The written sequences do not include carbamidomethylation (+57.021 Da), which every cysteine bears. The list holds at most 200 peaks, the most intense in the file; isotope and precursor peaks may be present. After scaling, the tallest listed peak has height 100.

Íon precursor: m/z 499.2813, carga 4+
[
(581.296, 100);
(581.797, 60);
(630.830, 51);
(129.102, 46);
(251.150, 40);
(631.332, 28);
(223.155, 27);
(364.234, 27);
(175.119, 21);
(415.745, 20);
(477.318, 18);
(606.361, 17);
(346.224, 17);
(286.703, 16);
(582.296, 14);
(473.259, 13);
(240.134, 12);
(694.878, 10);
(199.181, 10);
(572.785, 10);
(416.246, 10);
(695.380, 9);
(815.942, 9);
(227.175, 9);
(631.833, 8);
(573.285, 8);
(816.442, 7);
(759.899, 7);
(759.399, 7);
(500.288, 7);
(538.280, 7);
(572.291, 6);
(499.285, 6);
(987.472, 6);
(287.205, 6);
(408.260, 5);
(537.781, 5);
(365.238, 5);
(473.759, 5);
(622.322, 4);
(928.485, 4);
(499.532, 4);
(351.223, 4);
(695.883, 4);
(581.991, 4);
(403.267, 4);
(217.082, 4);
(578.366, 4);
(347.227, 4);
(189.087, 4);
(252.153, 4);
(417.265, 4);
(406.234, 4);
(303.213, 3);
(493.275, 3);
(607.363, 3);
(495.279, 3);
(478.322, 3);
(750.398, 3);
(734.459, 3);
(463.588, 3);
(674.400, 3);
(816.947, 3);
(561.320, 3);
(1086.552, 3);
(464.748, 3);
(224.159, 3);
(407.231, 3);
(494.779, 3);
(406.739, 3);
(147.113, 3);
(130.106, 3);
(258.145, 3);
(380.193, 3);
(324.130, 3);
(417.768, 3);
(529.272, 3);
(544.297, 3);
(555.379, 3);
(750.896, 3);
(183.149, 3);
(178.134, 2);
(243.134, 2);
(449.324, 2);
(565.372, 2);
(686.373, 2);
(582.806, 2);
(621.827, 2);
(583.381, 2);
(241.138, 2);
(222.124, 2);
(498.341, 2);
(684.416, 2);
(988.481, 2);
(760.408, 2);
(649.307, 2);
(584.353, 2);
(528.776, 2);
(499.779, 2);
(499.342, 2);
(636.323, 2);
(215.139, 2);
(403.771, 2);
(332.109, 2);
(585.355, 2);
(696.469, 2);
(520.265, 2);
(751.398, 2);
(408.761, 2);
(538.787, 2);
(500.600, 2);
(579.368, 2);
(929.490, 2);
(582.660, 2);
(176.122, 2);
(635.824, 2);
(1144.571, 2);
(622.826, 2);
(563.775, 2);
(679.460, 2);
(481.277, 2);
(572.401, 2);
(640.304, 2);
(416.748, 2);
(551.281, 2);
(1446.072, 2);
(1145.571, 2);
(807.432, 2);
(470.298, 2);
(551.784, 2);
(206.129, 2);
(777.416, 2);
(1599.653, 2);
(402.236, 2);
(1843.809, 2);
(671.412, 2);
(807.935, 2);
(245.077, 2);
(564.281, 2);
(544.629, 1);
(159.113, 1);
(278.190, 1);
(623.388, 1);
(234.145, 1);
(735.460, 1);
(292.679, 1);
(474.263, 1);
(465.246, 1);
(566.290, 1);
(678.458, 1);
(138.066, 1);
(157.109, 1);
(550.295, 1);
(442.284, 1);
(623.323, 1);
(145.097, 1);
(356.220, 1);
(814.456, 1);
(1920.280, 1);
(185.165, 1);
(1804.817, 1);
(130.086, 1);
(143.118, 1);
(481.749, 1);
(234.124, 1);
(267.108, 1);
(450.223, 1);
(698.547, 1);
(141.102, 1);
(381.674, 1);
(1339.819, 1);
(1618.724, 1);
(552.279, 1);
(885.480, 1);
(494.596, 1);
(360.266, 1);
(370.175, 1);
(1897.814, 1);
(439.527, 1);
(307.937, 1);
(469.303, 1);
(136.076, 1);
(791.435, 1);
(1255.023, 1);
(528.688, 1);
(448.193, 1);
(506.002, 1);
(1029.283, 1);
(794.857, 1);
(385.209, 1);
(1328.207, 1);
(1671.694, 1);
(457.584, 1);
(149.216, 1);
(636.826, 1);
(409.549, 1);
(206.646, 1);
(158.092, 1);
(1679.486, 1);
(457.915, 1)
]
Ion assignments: [(581.30, "y9++"), (581.80, "y9++ 13C"), (630.83, "y10++"), (251.15, "b2"), (631.33, "y10++ 13C"), (223.16, "a2"), (364.23, "b3"), (175.12, "y1"), (415.75, "y6++"), (477.32, "b4"), (606.36, "b5"), (346.22, "b3-H2O"), (286.70, "y4++"), (582.30, "y9++ 13C2"), (473.26, "y7++"), (240.13, "int(EK-H2O)"), (694.88, "y11++"), (199.18, "int(LI-CO)"), (572.79, "y9-NH3++"), (416.25, "y6++ 13C"), (695.38, "y11++ 13C"), (815.94, "y13++"), (227.18, "int(LI)"), (631.83, "y10++ 13C2"), (573.29, "y9-NH3++ 13C"), (816.44, "y13++ 13C"), (759.90, "y12++ 13C"), (759.40, "y12++"), (572.29, "y9-H2O++"), (499.29, "parent++++"), (287.21, "y4++ 13C"), (408.26, "b7-H2O++"), (537.78, "y8++"), (365.24, "b3 13C"), (473.76, "y7++ 13C"), (622.32, "y10-NH3++"), (928.49, "y7-NH3"), (499.53, "parent++++ 13C"), (351.22, "y5++"), (695.88, "y11++ 13C2"), (581.99, "y14+++"), (217.08, "int(SE)"), (578.37, "a5"), (347.23, "b3-H2O 13C"), (189.09, "int(SE-CO)"), (252.15, "b2 13C"), (417.27, "b7++"), (303.21, "y2"), (607.36, "b5 13C"), (478.32, "b4 13C"), (750.40, "y12-H2O++"), (734.46, "b6"), (463.59, "y11+++"), (816.95, "y13++ 13C2"), (464.75, "y7-NH3++"), (224.16, "a2 13C"), (407.23, "y6-NH3++"), (494.78, "parent-H2O++++"), (258.15, "int(EK)"), (417.77, "b7++ 13C"), (529.27, "y8-NH3++"), (544.30, "y13+++"), (750.90, "y12-H2O++ 13C"), (243.13, "int(LE)"), (449.32, "a4"), (621.83, "y10-H2O++"), (241.14, "int(EK-H2O) 13C"), (684.42, "y5-NH3"), (528.78, "y8-H2O++"), (499.78, "parent++++ 13C2"), (215.14, "int(LE-CO)"), (332.11, "int(SED)"), (751.40, "y12-H2O++ 13C2"), (408.76, "b7-H2O++ 13C"), (579.37, "a5 13C"), (929.49, "y7-NH3 13C"), (176.12, "y1 13C"), (622.83, "y10-NH3++ 13C"), (572.40, "y4"), (416.75, "y6++ 13C2"), (807.43, "y13-NH3++"), (470.30, "int(LEKV)"), (807.94, "y13-NH3++ 13C"), (245.08, "int(ED)"), (544.63, "y13+++ 13C"), (278.19, "y4-NH3++"), (735.46, "b6 13C"), (474.26, "y7++ 13C2"), (465.25, "y7-NH3++ 13C"), (157.11, "y1-H2O"), (442.28, "y3-NH3"), (623.32, "y10-NH3++ 13C2"), (356.22, "int(ILE)"), (469.30, "int(LILE)"), (158.09, "y1-NH3")]
Likeliest peptide: HLILEKVSEDEELRKR
Reliability: near certain, 99%
Mods: none; Chemical formula: C86H148N26O28; Matched intensity: 77%; Source protein: Tudor and KH domain-containing protein (TDRKH, Q9Y2W6); Residues: 188-203; Protein's organism: Homo sapiens; Neutral mass: 1993.096 Da; Order not shown by the fragments: H1-L2, L13-R14

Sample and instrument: The sample originates from Homo sapiens. Conditions of this sample: clinical group: histologically normal; time: fetal; material: ovary; extract: basic reversed-phase peptide fractionation; method: basic reversed-phase fractionation, LTQ Orbitrap Elite; fraction: 04. Peptides were generated by digestion with trypsin. Fragmentation type: HCD.